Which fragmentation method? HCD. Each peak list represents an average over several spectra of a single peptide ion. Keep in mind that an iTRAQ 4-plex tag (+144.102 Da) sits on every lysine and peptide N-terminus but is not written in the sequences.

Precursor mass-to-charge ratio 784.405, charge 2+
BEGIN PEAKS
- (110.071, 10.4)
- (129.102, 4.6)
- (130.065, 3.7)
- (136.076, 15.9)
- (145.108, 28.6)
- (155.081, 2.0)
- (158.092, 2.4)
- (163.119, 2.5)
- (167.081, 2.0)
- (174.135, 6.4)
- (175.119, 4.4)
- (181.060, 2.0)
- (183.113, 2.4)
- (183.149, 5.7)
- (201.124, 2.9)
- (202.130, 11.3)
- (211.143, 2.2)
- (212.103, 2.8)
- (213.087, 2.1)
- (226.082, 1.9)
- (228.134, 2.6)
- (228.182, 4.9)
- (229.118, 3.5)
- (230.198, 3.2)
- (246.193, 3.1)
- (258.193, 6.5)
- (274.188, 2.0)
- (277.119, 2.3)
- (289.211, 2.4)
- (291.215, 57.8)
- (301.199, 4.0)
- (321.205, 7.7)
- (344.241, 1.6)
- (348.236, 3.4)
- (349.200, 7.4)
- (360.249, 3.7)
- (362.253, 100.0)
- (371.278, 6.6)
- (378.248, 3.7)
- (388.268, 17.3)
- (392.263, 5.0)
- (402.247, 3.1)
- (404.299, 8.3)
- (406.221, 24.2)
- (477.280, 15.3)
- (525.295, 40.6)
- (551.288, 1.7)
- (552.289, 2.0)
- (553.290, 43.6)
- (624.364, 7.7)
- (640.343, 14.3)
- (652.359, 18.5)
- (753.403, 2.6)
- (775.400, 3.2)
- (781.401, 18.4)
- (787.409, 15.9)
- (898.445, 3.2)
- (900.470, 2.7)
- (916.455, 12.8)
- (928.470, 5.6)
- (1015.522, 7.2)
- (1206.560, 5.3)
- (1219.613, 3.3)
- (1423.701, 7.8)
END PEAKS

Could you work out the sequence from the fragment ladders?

The precursor's neutral mass is 1566.795 Da, given m/z 784.405 and charge 2+.

The y series goes from the C-terminus, and its starting value is water plus a proton (19.018):
y1 291.215: +272.197 = K(+144.10)
y2 362.253: +71.038 = A
y3 477.280: +115.027 = D
y4 640.343: +163.063 = Y
y5 787.409: +147.066 = F
y6 916.455: +129.046 = E
y7 1015.522: +99.067 = V
y9 1219.613: +204.091 = a gap (could be F + G, in either order)
The gap from the last y ion to the whole peptide (MH+) is 348.19, which corresponds to a gap (could be F + G, after taking off the terminal +144.10, in either order)

Reading from the N-terminal end, the b series starts at a proton (1.007):
b1 202.130: +201.123 = G with the terminal +144.10
b2 349.200: +147.070 = F
b3 406.221: +57.021 = G
b4 553.290: +147.069 = F
b5 652.359: +99.069 = V
b6 781.401: +129.042 = E
b7 928.470: +147.069 = F
b9 1206.560: +278.090 = a gap (could be D + Y, or F + M, or M + M(+15.99), in either order)
Last b ion to MH+ minus water: 343.23 = a gap (could be A + K(+144.10), in either order)

The spectrum is assigned to GFGFVEFYDAK, calculated mass 1566.796 Da.

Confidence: firm, 99%
Labelled peaks:
  136.076 Y immonium
  145.108 cleaved tag
  174.135 a1
  201.124 VE-CO internal
  202.130 b1
  229.118 VE internal
  274.188 y1-NH3
  277.119 EF internal
  291.215 y1
  321.205 a2
  344.241 y2-H2O
  349.200 b2
  362.253 y2
  406.221 b3
  477.280 y3
  525.295 a4
  553.290 b4
  624.364 a5
  640.343 y4
  652.359 b5
  753.403 a6
  775.400 parent-H2O++
  781.401 b6
  787.409 y5
  898.445 y6-H2O
  900.470 a7
  916.455 y6
  928.470 b7
  1015.522 y7
  1206.560 b9
  1219.613 y9